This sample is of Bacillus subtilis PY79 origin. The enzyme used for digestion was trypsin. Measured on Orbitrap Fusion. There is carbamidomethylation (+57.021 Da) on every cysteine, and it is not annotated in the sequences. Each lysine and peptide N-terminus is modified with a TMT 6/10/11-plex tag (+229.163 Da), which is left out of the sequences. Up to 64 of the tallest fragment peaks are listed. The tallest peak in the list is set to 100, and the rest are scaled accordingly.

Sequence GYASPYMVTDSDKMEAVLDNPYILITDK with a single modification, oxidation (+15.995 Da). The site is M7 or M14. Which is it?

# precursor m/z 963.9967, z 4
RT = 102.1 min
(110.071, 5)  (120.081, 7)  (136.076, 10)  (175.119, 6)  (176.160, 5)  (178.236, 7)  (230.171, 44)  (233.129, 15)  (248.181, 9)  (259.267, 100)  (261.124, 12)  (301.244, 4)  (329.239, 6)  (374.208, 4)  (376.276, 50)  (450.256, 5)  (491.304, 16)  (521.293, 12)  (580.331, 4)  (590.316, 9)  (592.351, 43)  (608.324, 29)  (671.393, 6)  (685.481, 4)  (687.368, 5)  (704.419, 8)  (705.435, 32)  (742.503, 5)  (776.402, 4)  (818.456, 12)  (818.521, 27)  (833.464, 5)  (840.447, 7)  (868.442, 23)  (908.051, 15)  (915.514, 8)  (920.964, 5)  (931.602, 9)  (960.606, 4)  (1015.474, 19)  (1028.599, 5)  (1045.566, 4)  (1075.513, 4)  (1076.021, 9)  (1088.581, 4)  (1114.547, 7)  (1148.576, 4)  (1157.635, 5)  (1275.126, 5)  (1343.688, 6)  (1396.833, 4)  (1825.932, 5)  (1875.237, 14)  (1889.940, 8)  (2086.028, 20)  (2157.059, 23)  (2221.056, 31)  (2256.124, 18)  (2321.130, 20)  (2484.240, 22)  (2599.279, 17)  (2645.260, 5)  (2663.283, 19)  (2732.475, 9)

The modification must be on M7, not on M14, to fit b7 at 1015.474, b8 at 1114.547 and b13 at 1889.940. Assigned site M7: GYASPYM[+15.9949]VTDSDKMEAVLDNPYILITDK.

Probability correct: 90%
What each peak is: y1 at 376.28, y2 at 491.30, y3 at 592.35, y4 at 705.44, y5 at 818.52, y6 at 931.60, b2 at 450.26, b3 at 521.29, b4 at 608.32, b6 at 868.44, b7 at 1015.47, b8 at 1114.55, b13 at 1889.94, b15(2+) at 1075.51, b16 at 2221.06, b4-H2O at 590.32, b5-H2O at 687.37, b13-CH4SO at 1825.93, b15-CH4SO at 2086.03, b16-CH4SO at 2157.06, b17-CH4SO at 2256.12, b19-CH4SO at 2484.24, b20-NH3 at 2645.26, a4 at 580.33, a6 at 840.45, int. PYI at 374.21, imm(Y) at 136.08, whole tag at 230.17, b15(2+)+i at 1076.02